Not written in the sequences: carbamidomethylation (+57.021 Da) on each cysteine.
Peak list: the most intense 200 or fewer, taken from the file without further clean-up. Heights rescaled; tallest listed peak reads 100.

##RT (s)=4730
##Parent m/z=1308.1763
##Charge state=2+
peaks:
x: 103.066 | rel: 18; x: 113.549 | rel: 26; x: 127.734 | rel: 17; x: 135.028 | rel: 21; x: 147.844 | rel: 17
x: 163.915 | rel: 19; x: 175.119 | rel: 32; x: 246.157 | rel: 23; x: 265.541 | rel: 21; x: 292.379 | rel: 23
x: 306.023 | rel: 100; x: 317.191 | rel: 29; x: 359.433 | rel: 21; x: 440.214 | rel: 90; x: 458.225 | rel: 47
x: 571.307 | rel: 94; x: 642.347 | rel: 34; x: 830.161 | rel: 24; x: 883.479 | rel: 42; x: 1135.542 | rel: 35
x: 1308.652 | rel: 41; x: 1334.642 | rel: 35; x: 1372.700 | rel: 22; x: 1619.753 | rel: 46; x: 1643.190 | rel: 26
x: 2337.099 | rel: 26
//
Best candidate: (+42.01)-AVSSAIAQLLGEVAQGNENYAGIAAR (tentative, 40%)
Observed mass: 2614.338 Da
Ion assignments:
175.119	y1 +R
246.157	y2 +A
317.191	y3 +A
1135.542	y11
1334.642	y13 +AQ
1619.753	y16 +GEV
458.225	b5
571.307	b6 +I
642.347	b7 +A
883.479	b9 +QL
440.214	b5-H2O

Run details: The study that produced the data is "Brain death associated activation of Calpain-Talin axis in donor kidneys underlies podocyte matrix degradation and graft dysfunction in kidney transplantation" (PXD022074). Species: Homo sapiens. Sample details: run type: fraction series; material: kidney cortex biopsy, pooled; fraction: gel slice 04. Digested with trypsin. Tandem mass spectra were obtained on Q Exactive HF.